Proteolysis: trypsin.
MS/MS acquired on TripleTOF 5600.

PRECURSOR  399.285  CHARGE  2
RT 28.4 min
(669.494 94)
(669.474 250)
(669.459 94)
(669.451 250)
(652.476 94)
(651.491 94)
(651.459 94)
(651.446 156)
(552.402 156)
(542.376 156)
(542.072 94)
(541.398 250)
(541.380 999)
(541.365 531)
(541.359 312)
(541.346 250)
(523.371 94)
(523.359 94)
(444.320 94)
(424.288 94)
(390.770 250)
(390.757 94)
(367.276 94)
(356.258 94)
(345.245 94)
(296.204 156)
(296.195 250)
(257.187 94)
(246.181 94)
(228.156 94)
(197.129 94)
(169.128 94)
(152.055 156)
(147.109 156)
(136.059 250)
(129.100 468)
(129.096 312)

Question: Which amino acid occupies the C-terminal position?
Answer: K, that is, lysine.

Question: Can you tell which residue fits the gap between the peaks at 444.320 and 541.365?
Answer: The difference is 97.045, which corresponds to proline (P), residue mass 97.053.

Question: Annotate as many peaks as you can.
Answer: 246.181 [y(2) +VK] | 345.245 [y(3) +V] | 444.320 [y(4) +V] | 541.365 [y(5) +P] | 669.459 [y(6) +K] | 651.459 [b(6)] | 129.100 [y(1)-H2O] | 390.770 [precursor-NH3(2+)]

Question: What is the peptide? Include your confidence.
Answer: KKPVVVK (99%)

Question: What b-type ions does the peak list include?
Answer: b6.

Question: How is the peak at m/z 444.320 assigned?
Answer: The peak at m/z 444.320 belongs to y(4), i.e. the last 4 residues (VVVK), charge 1+.